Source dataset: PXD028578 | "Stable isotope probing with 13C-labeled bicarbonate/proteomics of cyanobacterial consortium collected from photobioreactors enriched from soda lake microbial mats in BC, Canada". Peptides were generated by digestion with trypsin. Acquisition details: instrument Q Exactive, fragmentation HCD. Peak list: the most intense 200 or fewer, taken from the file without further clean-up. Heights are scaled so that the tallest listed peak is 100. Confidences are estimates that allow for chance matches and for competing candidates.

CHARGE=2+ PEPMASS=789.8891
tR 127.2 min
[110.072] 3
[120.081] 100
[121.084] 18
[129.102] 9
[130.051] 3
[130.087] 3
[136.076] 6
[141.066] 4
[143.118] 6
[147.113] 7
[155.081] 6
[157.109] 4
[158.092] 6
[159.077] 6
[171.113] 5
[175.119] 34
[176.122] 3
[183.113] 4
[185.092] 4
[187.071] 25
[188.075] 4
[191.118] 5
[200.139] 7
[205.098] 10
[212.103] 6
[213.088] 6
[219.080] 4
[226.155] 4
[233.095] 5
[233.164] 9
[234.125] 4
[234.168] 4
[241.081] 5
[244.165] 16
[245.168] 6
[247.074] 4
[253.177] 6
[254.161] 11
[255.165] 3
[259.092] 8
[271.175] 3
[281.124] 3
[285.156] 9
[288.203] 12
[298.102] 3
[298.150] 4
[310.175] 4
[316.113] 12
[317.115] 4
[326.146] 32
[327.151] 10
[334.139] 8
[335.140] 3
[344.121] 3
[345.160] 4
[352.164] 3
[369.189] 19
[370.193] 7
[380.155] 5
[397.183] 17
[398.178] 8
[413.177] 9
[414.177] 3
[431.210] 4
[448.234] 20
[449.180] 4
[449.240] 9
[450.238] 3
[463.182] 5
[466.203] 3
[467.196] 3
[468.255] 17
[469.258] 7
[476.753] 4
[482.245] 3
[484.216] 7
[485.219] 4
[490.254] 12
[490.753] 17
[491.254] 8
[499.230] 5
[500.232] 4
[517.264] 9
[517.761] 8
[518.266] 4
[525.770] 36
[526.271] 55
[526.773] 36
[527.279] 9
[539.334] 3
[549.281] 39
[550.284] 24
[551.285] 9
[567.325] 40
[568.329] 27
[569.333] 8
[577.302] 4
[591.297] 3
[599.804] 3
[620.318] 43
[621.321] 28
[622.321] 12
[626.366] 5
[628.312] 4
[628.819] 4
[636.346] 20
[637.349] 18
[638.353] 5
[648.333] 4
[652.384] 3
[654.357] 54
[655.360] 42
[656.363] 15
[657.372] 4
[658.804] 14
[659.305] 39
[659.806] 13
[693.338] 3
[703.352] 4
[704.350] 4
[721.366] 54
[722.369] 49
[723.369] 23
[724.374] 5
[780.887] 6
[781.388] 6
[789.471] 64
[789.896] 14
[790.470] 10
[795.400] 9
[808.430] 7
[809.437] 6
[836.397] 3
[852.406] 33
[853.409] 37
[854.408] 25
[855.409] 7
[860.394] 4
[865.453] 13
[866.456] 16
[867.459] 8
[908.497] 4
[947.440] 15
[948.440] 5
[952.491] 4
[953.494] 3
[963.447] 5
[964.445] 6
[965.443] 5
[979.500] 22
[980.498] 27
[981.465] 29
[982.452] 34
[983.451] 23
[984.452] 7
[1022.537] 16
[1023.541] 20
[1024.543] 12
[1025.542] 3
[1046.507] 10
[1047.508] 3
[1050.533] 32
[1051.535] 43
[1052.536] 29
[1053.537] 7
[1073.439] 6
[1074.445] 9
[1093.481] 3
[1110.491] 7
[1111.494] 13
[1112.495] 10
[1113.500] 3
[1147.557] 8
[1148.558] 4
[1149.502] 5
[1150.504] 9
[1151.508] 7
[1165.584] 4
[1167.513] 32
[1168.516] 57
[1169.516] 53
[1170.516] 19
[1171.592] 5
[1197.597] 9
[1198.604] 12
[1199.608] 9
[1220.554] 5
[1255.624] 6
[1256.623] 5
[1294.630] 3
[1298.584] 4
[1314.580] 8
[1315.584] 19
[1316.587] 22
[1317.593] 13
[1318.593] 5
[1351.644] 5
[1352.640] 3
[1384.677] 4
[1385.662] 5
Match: QVGEGEAIFGTVTDR (strong)
Elemental formula: C67H107N19O25; Monoisotopic mass: 1577.7686 Da; Mass error: -3.1 ppm; Matched intensity: 9%; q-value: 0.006; Precursor neutral mass: 1577.764 Da; Stretches of unproven order: Q1-V2, G5-I8, G10-D14
Ions assigned:
| m/z | ion |
|---|---|
| 120.081 | imm F |
| 121.084 | imm F isotope |
| 157.109 | y1-H2O |
| 158.092 | y1-NH3 |
| 175.119 | y1 |
| 176.122 | y1 isotope |
| 200.139 | a2 |
| 285.156 | b3 |
| 648.333 | y6 |
| 780.887 | parent-H2O 2+ |
| 781.388 | parent-H2O 2+ isotope |
| 789.896 | parent 2+ |
| 795.400 | y7 |
| 1165.584 | y11 |
| 1294.630 | y12 |
| 1351.644 | y13 |
| 1352.640 | y13 isotope |
Probable second peptide in the scan: RPDVVSPGGNAFGEEMTATC[Carbamidomethyl]LR [z=3] - b2 254.161, y2 288.203, b3 369.189, y3 448.234, b4 468.255, y4 549.281, b5 567.325, y5 620.318, b6 654.357, y6 721.366, b8 808.430, y7 852.406, b9 865.453, b10 979.500, b11 1050.533, y9 1110.491, y10 1167.513, b12 1197.597, y11 1314.580